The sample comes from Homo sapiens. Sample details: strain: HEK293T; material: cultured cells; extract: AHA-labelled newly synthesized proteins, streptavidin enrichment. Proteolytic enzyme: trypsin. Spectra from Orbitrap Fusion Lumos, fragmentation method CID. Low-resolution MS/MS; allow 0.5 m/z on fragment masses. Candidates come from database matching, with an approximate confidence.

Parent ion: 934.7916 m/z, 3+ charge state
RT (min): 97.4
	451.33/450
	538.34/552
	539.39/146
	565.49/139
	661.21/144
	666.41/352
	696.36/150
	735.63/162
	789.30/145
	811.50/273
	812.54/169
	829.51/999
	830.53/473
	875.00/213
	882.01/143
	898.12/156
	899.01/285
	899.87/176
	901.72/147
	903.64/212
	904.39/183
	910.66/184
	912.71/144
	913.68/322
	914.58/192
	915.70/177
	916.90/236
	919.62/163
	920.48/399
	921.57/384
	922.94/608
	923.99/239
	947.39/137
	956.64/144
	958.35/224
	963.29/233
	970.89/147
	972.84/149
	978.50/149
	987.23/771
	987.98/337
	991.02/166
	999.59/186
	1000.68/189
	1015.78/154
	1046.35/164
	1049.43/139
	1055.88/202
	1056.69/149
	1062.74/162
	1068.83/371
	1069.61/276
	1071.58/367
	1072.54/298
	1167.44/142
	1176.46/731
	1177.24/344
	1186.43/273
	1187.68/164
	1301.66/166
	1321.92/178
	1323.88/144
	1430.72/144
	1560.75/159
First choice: [+304.2071]-DYLDFLDDEEDQGIYQSK[+304.2071] as its M+1 isotope (confidence 0.70); else [+304.2071]-DYLDFLDDEEDQ[+0.9840]GIYQSK[+304.2071] (confidence 0.15); else something unlisted (confidence 0.15)
Protein: DNA replication licensing factor MCM3 (MCM3, P25205)
Organism: Homo sapiens
Annotation under the best match:
y(1): 451.33
y(2): 538.34
y(3): 666.41
y(4): 829.51
y(6): 999.59
y(13) 2+: 922.94
b(3): 696.36
b(5): 958.35
b(6): 1071.58
b(8): 1301.66
b(9): 1430.72
b(14) 2+: 987.23
b(15) 2+: 1068.83
b(17) 2+: 1176.46
b(4) or y(4)-H2O: 811.50
y(2) M+1: 539.39
y(4) M+1: 830.53
b(6) M+1: 1072.54